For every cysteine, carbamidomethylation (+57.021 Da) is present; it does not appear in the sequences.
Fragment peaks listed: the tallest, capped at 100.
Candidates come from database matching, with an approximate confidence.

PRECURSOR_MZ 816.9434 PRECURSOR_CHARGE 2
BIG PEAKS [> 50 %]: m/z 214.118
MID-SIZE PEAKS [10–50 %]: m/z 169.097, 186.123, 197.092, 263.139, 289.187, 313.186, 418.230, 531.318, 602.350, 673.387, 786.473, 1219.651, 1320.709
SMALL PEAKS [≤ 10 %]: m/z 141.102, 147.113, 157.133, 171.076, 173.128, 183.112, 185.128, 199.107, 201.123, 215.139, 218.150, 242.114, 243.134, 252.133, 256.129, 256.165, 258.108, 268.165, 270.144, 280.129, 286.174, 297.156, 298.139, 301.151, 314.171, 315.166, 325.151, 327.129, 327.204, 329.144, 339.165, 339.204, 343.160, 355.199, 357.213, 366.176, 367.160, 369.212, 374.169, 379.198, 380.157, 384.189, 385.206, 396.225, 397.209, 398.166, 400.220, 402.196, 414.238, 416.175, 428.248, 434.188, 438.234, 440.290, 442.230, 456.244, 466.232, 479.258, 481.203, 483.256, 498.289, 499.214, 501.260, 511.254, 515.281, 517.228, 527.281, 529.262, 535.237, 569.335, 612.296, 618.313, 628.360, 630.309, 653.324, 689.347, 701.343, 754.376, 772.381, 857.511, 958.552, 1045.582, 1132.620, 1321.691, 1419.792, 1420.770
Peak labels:
y1+: 147.113
y2+: 218.150
y3+: 289.187
y4+: 418.230
y5+: 531.318
y6+: 602.350
y7+: 673.387
y8+: 786.473
y9+: 857.511
y10+: 958.552
y11+: 1045.582
y12+: 1132.620
y13+: 1219.651
y14+: 1320.709
b2+: 214.118
b3+: 313.186
b4+: 414.238
b5+: 501.260
y2-NH3+: 201.123
y4-H2O+: 400.220
b2-NH3+: 197.092
b4-H2O+: 396.225
b4-NH3+: 397.209
b5-H2O+: 483.256
a2+: 186.123
int. AI-CO: 157.133
int. AI: 185.128
int. LE-CO: 215.139
int. LE: 243.134
int. AIA: 256.165
int. TAI-H2O: 268.165
int. TAI: 286.174
int. NVT-H2O: 297.156
int. ALE: 314.171
int. NVT: 315.166
int. AIAA: 327.204
int. TAIA: 357.213
int. AALE: 385.206
int. NVTS: 402.196
Peptide call: VNVTSSSTAIAALEAAK (prob. 0.99)
PTMs: none
Theoretical neutral mass: 1631.8730 Da
Precursor mass error: -0.5 ppm
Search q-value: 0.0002
Protein: Fructose-bisphosphate aldolase (MMYC01_201349, G0Z837)
Location: 37-53
Observed mass: 1631.872 Da
Termini: one end was not made by the enzyme
Residues whose order the peaks leave open: V1-N2

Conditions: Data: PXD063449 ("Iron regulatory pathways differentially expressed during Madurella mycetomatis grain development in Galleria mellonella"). The biological material was derived from Madurella mycetomatis. The sample: strain: MM55; material: mycelia; treatment: iron limitation; time: 7 days; medium: iron-deplete yeast nitrogen base with glucose and glutamine, pH 6.5; extract: SDS lysate, FASP tryptic digest. Proteins were proteolysed with trypsin. Fragmentation was carried out by HCD, with Q Exactive as the instrument.